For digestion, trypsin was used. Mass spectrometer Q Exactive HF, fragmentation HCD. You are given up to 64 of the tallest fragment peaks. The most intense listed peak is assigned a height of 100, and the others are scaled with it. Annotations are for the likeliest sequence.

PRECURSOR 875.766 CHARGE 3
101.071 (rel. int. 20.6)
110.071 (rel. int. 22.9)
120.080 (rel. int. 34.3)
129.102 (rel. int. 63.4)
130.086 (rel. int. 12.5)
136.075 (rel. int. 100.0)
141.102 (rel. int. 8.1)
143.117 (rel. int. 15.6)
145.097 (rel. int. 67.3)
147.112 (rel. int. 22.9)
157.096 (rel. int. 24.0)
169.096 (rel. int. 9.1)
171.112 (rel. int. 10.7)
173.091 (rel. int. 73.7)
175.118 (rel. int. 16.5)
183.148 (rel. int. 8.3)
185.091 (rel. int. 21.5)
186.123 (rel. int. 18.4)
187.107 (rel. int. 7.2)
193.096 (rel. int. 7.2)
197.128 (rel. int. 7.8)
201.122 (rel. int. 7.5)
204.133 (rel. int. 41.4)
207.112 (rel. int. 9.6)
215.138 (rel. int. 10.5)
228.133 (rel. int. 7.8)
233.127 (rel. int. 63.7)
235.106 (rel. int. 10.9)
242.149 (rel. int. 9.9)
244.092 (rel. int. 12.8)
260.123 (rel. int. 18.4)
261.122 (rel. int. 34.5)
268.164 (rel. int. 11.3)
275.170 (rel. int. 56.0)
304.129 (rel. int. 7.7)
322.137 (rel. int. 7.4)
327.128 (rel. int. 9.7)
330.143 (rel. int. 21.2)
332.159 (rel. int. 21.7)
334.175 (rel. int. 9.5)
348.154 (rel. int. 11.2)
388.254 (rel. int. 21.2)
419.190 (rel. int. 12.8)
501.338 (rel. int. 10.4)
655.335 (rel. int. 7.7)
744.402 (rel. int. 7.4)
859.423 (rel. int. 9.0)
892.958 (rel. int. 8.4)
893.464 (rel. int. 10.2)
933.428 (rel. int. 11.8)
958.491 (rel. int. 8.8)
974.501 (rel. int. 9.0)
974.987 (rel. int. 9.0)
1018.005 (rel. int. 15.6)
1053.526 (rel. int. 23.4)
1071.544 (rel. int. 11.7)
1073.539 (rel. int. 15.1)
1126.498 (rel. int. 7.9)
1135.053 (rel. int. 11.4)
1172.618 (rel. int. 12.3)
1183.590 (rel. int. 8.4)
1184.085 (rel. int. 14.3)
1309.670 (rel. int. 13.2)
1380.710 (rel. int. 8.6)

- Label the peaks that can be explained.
  imm(Q) 101.071
imm(H) 110.071
y1-18 129.102
y1-17 130.086
imm(Y) 136.075
a2 145.097
y1 147.112
SP-28 internal 157.096
b2 173.091
SP internal 185.091
y2-18 186.123
y2-17 187.107
y2 204.133
YA-28 internal 207.112
PY-28 internal 233.127
YA internal 235.106
LQ internal 242.149
EN internal 244.092
b3 260.123
PY internal 261.122
y3 275.170
YAS-18 internal 304.129
YAS internal 322.137
SPY-18 internal 330.143
PYA internal 332.159
SPY internal 348.154
y4 388.254
ASPY internal 419.190
y5 501.338
y12^2+ 655.335
y16^2+ 892.958
y16^2+ iso1 893.464
y18^2+ 1018.005
y19^2+ 1053.526
y10 1073.539
y20^2+ 1135.053
y11 1172.618
y21^2+ 1183.590
y21^2+ iso1 1184.085
y12 1309.670
y13 1380.710

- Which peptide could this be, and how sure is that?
  #1 TASPYASYLQYAHVENVDDIIAGK 99%

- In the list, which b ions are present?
  b2 and b3.